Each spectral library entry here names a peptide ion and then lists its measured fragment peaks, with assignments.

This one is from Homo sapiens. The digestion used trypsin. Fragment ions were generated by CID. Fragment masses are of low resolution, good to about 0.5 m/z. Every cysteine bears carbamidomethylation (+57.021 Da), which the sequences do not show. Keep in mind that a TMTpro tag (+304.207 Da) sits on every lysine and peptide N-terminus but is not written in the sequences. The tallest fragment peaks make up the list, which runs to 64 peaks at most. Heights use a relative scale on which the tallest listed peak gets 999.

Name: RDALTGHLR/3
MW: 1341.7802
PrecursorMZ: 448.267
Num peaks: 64
175.1 163 y1
240.2 140
252.6 118
281.2 238
288.7 319 b2²⁺
305.3 428
320.3 93
321.2 604
323.3 295
324.3 94
336.3 328
337.3 255
338.2 248
361.2 85
362.2 103
377.2 105
380.5 112
404.4 106
415.3 134
416.2 131
426.5 104
427.6 168
428.4 226
429.4 123
430.3 815
431.4 383
432.3 191
433.5 312
434.3 157
436.8 226
437.8 133
439.3 526
440.4 209
442.5 381 precursor-H2O³⁺
482.3 85 y4
503.6 92
510.9 87
514.4 239
519.5 109
528.4 499 b7²⁺
559.3 113 b2-NH3
576.4 119 b2
583.1 160
584.2 120
585.0 410 b8²⁺
586.0 175
591.5 510
592.6 325
593.7 579
594.6 999
595.6 139
605.4 92
606.4 87
607.6 113
608.6 131
736.4 85
737.4 119
738.4 89
739.4 166
740.4 163
741.4 195
742.4 132
743.4 136
767.4 168 y7
Conf.: 0.95